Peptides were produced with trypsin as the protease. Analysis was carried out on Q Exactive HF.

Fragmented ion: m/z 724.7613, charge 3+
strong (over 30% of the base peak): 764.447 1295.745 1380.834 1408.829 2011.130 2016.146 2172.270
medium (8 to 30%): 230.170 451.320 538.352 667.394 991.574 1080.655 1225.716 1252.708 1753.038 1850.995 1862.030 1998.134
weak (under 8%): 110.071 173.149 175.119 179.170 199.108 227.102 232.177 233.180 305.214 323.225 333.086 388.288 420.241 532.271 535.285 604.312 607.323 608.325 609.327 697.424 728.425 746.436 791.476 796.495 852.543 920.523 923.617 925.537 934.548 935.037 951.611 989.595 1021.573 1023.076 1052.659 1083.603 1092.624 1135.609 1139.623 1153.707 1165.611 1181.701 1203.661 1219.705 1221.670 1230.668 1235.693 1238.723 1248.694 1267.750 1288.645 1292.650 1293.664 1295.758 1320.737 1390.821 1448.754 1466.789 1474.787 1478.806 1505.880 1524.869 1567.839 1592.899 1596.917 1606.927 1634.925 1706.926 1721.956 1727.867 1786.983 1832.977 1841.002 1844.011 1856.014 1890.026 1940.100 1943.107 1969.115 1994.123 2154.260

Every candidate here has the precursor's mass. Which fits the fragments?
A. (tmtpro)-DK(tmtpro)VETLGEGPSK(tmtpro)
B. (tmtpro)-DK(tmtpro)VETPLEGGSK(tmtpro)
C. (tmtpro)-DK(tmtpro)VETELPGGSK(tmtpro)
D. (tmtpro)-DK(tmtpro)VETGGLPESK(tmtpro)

D fits best. Matching the b and y ions to the spectrum gives 14 for A, 14 for B, 14 for C and 21 for D.

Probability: 99%
Identified fragments: 305.214 [tag ion]; 420.241 [b1]; 451.320 [y1]; 538.352 [y2]; 667.394 [y3]; 746.436 [y4-H2O]; 764.447 [y4]; 852.543 [b2]; 923.617 [a3]; 934.548 [y6]; 951.611 [b3]; 991.574 [y7]; 1052.659 [a4]; 1080.655 [b4]; 1092.624 [y8]; 1153.707 [a5]; 1181.701 [b5]; 1203.661 [y9-H2O]; 1221.670 [y9]; 1238.723 [b6]; 1267.750 [a7]; 1295.745 [b7]; 1320.737 [y10]; 1380.834 [a8]; 1390.821 [b8-H2O]; 1408.829 [b8]; 1505.880 [b9]; 1606.927 [a10]; 1634.925 [b10]; 1721.956 [b11]; 1753.038 [y11]; 2172.270 [parent]